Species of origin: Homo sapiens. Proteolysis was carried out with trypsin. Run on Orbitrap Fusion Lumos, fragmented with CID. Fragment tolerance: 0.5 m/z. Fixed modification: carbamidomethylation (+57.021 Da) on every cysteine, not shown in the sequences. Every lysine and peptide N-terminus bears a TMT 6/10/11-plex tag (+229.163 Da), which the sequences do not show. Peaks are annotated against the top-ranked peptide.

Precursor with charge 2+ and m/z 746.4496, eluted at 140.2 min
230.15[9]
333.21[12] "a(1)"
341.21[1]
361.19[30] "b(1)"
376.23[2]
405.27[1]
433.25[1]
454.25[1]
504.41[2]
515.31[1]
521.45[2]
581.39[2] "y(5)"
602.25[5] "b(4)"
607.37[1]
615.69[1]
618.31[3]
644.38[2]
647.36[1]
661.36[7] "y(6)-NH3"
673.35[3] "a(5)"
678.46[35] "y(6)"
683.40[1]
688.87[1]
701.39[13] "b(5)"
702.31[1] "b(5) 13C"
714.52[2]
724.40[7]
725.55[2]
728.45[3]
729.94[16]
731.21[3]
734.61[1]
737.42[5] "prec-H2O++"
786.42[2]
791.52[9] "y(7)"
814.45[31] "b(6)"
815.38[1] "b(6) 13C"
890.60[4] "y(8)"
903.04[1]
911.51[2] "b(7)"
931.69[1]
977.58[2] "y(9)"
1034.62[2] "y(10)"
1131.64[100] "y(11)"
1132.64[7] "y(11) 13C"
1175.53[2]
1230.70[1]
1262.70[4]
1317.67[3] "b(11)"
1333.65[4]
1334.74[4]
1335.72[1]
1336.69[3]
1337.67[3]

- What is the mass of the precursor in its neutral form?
  By the relation M = (m/z − 1.00728) × 2, M is 1490.885 Da.

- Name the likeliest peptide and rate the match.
  - MPGSVIPPPLVR, probability 0.99

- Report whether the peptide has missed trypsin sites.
  Zero.

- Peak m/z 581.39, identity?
  The ion observed at m/z 581.39 is y(5). It represents the last 5 residues (PPLVR), charge 1+.

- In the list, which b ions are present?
  b1, b4, b5, b6, b7 and b11.

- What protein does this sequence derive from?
  Transcriptional repressor p66-alpha (GATAD2A, Q86YP4), residues 214 to 225.